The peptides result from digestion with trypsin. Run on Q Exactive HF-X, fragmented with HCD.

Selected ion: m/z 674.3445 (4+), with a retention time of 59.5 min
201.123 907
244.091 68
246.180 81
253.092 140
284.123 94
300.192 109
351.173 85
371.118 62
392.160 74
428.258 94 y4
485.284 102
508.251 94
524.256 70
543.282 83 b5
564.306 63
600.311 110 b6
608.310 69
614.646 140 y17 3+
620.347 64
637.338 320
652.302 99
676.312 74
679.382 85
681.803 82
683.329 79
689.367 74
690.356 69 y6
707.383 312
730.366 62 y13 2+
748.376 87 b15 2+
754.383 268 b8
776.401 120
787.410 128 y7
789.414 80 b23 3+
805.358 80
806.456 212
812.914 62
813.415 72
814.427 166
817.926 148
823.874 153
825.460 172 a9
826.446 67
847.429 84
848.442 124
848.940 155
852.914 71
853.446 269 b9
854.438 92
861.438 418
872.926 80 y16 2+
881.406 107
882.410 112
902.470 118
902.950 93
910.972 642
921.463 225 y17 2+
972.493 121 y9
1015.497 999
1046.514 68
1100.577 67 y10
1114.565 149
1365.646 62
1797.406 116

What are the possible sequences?
RTEGVGPGVPGEVEMVKGQPFDVGPR
Confidence: 0.99
Probable second peptide in the scan: TVVSGLVNHVPLEQMQNR (3+, m/z 674.36): b2 201.123, b3 300.192, y6 805.358, y8 1015.497, y9 1114.565